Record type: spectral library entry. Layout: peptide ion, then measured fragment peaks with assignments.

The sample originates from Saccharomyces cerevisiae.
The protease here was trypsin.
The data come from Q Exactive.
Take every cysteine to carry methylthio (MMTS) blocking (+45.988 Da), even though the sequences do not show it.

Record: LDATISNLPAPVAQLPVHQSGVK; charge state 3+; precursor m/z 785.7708
169.13/16
173.13/47
175.12/15
187.14/35
197.13/19
200.14/8
201.12/21 [a2]
202.08/30
215.14/16
221.13/33
226.12/30
229.12/38 [b2]
249.10/14
249.12/26
262.12/9
268.16/22 [int. APV]
270.11/16
276.17/38
295.14/7
300.15/16 [b3]
315.17/25 [int. ISN]
355.16/20
365.22/9 [int. PAPV]
383.19/44 [b4-H2O]
396.22/7 [int. NLPA]
401.20/19 [b4]
509.31/16 [int. PVAQL]
514.29/22
564.31/15 [int. PAPVAQ]
617.34/9
617.84/40
620.38/25
631.31/11
655.35/17 [y6]
680.39/54 [y13²⁺]
718.33/26
740.37/7
764.43/44 [y15²⁺]
765.43/37
766.41/26
768.40/8
828.44/7 [b8]
831.42/19
851.47/100 [y8]
865.45/8
878.50/9
880.50/19
964.55/23 [y9]
965.57/17
1007.54/8
1008.54/20
1009.54/24
1052.53/7
1092.61/7 [y10]
1163.65/38 [y11]
1168.58/7
1207.63/23
1234.66/27
1321.69/7
1359.77/40 [y13]
1368.64/7
1369.64/22
1527.86/29 [y15]
1528.86/31 [y15 iso1]
Assignment confidence: high

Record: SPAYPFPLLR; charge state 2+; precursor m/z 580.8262
84.04/5
84.08/9
86.10/51 [imm L/I]
87.06/5
101.07/4
110.07/11
120.08/20 [imm F]
129.10/13
130.09/4
136.08/16 [imm Y]
143.12/3
147.11/4
157.10/21 [a2]
169.10/12 [int. PA]
169.13/4
175.12/10 [y1]
185.09/22 [b2]
187.07/3
187.14/10
207.11/9
215.14/4
227.18/3 [int. LL]
228.13/4 [a3]
238.12/5 [b3-H2O]
251.15/3
256.13/46 [b3]
270.90/3
271.91/3
302.95/4
304.95/10
318.91/5
322.14/3
322.96/5
324.96/3
332.95/5
334.90/4
371.73/3 [y6²⁺]
391.20/17 [a4]
419.19/4 [b4]
481.32/4 [y4-NH3]
498.34/15 [y4]
560.87/3
635.60/3
645.40/5 [y5]
677.39/4
742.46/100 [y6]
905.53/16 [y7]
976.55/16 [y8]
Assignment confidence: high

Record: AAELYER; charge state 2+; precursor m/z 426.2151
60.04/5
69.07/4
70.07/70
72.08/7
74.06/5
84.04/12 [imm E-H2O]
84.08/25
86.10/100 [imm L/I]
101.07/5
102.06/14 [imm E]
110.07/14
115.09/25 [a2]
120.08/11
129.10/17
130.09/4
131.12/4
136.08/10 [imm Y]
143.08/18 [b2]
145.10/9
147.11/5
154.16/21
158.09/3 [y1-NH3]
173.09/7
175.12/18 [y1]
179.12/11
180.10/5
181.13/11
183.15/8
189.09/3
197.13/5
199.18/6
201.09/2
207.11/3
209.13/3
211.14/4
215.14/5
242.15/3
243.13/4
244.13/4 [a3]
272.12/5 [b3]
282.22/3
304.16/4 [y2]
310.14/4
310.21/3
322.16/6
370.69/24
378.72/4
418.73/4
429.25/4
431.24/8
467.22/16 [y3]
497.31/3
544.27/7
546.26/5
580.31/14 [y4]
612.34/9
643.31/34
655.30/5
672.33/3
678.36/5
691.34/3 [y5-H2O]
709.35/13 [y5]
723.36/4
740.38/5
Assignment confidence: high

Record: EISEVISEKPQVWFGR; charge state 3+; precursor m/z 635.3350
133.06/7
136.08/27
147.11/12
169.10/4
169.13/3
173.13/5
175.12/7 [y1]
183.15/3
185.16/4
187.14/3
189.09/6
197.13/15
199.07/18
199.18/3
201.12/23
212.10/15
213.16/3
215.14/64 [a2]
217.08/34
225.12/5 [b2-H2O]
240.13/16
243.13/4 [b2]
244.09/21
258.14/4
260.20/4
265.12/4
294.15/4
303.14/14
312.15/21 [b3-H2O]
316.15/18 [int. SEV]
320.17/4
333.10/7
347.23/6
379.21/6 [y3]
423.18/13
441.20/11 [b4-H2O]
509.28/4 [y8²⁺]
549.30/12
565.28/11 [y4]
571.36/5
607.32/5
617.32/5 [y10²⁺]
617.82/15
648.37/6
664.35/6 [y5]
673.86/16 [y11²⁺]
723.40/4 [y12²⁺]
737.43/7
745.90/5
782.44/5
792.41/4 [y6]
806.45/15
824.46/21
831.43/4 [y14²⁺]
889.46/100 [y7]
903.45/17
911.46/4
937.55/4
967.45/13
1017.55/7 [y8]
1025.58/12
1147.58/4
1233.63/15 [y10]
1346.71/4 [y11]
Assignment confidence: high

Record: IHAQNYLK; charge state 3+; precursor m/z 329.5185
69.07/6
70.03/6
70.07/16
72.08/56
74.06/8 [y1²⁺]
84.04/19 [imm Q-NH3]
84.08/50 [imm K-NH3]
86.06/7
86.10/100 [imm L/I]
87.06/12 [imm N]
91.05/4
98.98/42
110.07/25 [imm H]
113.07/7
115.08/5
120.08/44
128.08/7
129.10/36 [y1-H2O]
130.09/38 [y1-NH3]
131.08/14
136.08/49 [imm Y]
141.07/3
147.11/53 [y1]
153.09/3
159.08/7
159.09/3
166.06/9
174.99/10
175.12/11
176.99/3
185.16/28
188.07/5
198.11/16
200.14/6
209.10/5
212.10/5
213.16/6
234.12/7
242.15/8
250.12/3
251.15/23 [b2]
260.20/27 [y2]
269.18/6
294.18/3
317.22/11
321.20/8
322.19/16 [b3]
333.15/14
339.21/3
341.23/8
395.23/2
412.26/3
423.26/6 [y3]
426.23/3
430.30/10
444.24/24
450.25/5 [b4]
492.24/5
501.34/27
509.27/7
520.27/5 [y4-NH3]
557.33/11
564.29/3 [b5]
628.30/6
Assignment confidence: high